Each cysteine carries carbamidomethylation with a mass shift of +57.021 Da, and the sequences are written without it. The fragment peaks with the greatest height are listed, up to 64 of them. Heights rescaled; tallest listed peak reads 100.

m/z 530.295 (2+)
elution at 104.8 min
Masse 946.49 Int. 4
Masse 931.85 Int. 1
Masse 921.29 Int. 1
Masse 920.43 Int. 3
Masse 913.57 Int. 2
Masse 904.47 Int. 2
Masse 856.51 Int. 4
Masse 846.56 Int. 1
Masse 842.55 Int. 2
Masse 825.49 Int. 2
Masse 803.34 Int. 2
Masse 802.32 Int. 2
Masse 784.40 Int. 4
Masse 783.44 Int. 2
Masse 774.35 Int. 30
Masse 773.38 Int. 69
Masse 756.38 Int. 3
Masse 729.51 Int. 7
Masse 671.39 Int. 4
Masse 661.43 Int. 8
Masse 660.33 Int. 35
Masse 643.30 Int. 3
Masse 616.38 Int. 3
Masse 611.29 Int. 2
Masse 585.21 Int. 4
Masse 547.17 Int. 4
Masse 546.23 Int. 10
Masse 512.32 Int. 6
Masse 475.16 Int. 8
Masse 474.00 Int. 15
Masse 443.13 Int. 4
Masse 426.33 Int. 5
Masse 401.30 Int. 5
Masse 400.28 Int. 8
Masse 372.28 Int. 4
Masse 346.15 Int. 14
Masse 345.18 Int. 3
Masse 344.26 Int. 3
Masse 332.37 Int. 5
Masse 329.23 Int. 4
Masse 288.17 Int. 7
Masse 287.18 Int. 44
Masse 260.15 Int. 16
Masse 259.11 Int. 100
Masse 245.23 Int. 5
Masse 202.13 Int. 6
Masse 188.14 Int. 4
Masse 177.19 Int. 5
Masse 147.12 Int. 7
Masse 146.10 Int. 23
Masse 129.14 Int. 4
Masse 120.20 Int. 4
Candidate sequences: {"(+26)-LFLNAEGAAK": "65%", "something unlisted": "35%"}
Observed mass: 1058.575 Da
Assigned peaks: imm(F) = 120.20 | y1-H2O = 129.14 | y1 = 147.12 | a2 = 259.11 | b2 = 287.18 | y4-NH3 = 329.23 | y4 = 346.15 | a3 = 372.28 | b3 = 400.28 | y6 = 546.23 | y6 isotope = 547.17 | b5 = 585.21 | y7-NH3 = 643.30 | y7 = 660.33 | y7 isotope = 661.43 | y8-NH3 = 756.38 | y8 = 773.38 | y8 isotope = 774.35 | b8 = 842.55 | y9 = 920.43 | y9 isotope = 921.29

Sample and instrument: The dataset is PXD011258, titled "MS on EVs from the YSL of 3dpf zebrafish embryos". Taxon: Danio rerio. Sample details: material: extracellular vesicles. Digest: trypsin. Acquisition details: instrument LTQ Orbitrap, fragmentation HCD. Fragment masses are of low resolution, good to about 0.5 m/z.